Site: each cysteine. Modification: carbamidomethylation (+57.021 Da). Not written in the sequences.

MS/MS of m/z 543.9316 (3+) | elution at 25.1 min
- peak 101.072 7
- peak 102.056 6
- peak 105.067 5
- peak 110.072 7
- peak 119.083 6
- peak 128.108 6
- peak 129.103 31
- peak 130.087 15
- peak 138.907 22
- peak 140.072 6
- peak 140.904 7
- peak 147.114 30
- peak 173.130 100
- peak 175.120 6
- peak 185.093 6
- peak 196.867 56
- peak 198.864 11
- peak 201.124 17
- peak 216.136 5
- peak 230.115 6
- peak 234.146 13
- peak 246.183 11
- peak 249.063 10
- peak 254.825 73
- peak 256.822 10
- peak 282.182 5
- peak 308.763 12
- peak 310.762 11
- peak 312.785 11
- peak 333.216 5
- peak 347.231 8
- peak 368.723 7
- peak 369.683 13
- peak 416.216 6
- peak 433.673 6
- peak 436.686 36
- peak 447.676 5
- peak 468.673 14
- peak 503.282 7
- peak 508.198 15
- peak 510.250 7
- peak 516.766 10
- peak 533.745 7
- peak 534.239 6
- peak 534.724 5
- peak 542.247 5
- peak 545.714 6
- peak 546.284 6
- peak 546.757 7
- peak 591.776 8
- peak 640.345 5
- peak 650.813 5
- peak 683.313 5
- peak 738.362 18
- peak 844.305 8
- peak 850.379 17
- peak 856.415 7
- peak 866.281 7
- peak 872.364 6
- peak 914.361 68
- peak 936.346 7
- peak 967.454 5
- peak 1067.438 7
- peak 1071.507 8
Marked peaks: imm. Q at 101.072; imm. E at 102.056; imm. H at 110.072; y1-H2O at 129.103; y1-NH3 at 130.087; y1 at 147.114; a2 at 173.130; b2 at 201.124; y2 at 246.183; y4 at 503.282; b5-NH3 at 542.247; y10-NH3++ at 591.776; y5 at 640.345; y11++ at 650.813; y7 at 856.415; b8-NH3 at 872.364; y8-NH3 at 967.454; y9 at 1071.507
Peptide: SIETQSQDTHQEVK
Confidence: confident, 99%
Modifications: none | Molecular formula: C66H108N20O28 | Precursor mass error: +5.4 ppm | Intensity explained: 32% | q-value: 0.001 | Neutral mass: 1628.773 Da | Order taken from the database: S1-I2, T4-Q5, S6-Q7, D8-T9, Q11-E12

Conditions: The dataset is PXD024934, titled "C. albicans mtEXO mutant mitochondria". The sample was sourced from Candida albicans. Conditions of this sample: material: isolated mitochondria; extract: FASP trypsin digest. The digestion used trypsin. Fragment spectra were generated by HCD and measured on LTQ Orbitrap Elite.